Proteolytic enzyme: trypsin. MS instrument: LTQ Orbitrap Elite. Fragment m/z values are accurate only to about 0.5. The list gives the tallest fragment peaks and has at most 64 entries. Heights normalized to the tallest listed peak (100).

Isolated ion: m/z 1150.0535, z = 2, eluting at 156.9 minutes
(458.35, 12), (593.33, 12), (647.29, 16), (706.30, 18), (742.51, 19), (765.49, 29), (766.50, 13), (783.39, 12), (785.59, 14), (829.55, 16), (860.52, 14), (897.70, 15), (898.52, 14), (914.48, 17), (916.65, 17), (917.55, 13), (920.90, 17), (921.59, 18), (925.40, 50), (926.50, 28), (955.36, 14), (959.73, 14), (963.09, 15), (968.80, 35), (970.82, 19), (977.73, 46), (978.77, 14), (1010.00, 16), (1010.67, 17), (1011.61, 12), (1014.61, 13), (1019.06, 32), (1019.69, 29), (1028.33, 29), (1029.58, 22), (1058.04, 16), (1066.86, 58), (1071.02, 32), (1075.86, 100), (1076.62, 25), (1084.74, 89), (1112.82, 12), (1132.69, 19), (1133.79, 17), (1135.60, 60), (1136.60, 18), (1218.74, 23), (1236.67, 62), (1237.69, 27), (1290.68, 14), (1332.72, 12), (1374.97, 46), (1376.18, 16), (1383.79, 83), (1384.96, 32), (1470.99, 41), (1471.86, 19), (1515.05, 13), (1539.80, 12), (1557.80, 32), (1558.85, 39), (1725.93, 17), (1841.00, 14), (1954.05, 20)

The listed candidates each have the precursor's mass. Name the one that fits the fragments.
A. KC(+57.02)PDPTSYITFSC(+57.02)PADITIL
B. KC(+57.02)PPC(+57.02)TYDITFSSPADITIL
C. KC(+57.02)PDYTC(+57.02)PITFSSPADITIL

C fits best. Ion types: b and y; matched: 11 for A, 15 for B and 18 for C.

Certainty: very high, 99%
Peak assignments: 742.51 y7, 829.55 y8 +S, 916.65 y9 +S, 1374.97 y13, 765.49 b6, 925.40 b7 +C(+57.02), 1135.60 b9 +PI, 1236.67 b10 +T, 1383.79 b11 +F, 1470.99 b12 +S, 1557.80 b13 +S, 1725.93 b15 +PA, 1841.00 b16 +D, 1954.05 b17 +I, 977.73 b17^2, 1028.33 b18^2 +T, 1084.74 b19^2 +I, 647.29 b5-17, 1218.74 b10-18, 1539.80 b13-18, 766.50 b6 iso1, 917.55 y9 iso1, 926.50 b7 iso1, 1136.60 b9 iso1, 1237.69 b10 iso1, 1384.96 b11 iso1, 1471.86 b12 iso1, 1558.85 b13 iso1